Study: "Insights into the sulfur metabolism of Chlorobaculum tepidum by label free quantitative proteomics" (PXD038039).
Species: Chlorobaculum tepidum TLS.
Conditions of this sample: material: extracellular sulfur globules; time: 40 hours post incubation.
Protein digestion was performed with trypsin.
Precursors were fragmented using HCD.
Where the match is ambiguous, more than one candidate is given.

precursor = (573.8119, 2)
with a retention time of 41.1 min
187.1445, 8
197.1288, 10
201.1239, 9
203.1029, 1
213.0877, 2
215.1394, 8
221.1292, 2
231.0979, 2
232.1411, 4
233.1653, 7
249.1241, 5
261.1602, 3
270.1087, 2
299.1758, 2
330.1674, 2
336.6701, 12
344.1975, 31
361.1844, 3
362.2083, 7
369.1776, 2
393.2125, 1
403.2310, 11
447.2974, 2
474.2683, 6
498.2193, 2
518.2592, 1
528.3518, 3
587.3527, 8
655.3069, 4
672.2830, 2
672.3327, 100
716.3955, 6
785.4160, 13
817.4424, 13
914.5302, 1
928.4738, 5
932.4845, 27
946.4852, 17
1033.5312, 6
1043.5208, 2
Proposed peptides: {"LTFLPGDVER": "confident, 99%"}
PTMs: none; Elemental formula: C52H83N13O16; Calculated monoisotopic mass: 1145.6081 Da; Precursor error: +1.0 ppm; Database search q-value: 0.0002; From protein: Malonyl-[acyl-carrier protein] O-methyltransferase (bioC, Q8KGB9)
Explained peaks:
403.2310 → y3
518.2592 → y4
672.3327 → y6
336.6701 → y6^2
785.4160 → y7
393.2125 → y7^2
932.4845 → y8
1033.5312 → y9
215.1394 → b2
362.2083 → b3
655.3069 → y6-NH3
197.1288 → b2-H2O
344.1975 → b3-H2O
187.1445 → a2
221.1292 → int. TF-CO
233.1653 → int. FL-CO
249.1241 → int. TF
261.1602 → int. FL
270.1087 → int. PGD
369.1776 → int. PGDV
498.2193 → int. PGDVE
Looks chimeric with: SLETEILEGR [z=2] - b2 201.1239, y2 232.1411, b3 330.1674, y3 361.1844, y4 474.2683, y5 587.3527, y6 716.3955, y7 817.4424, y8 946.4852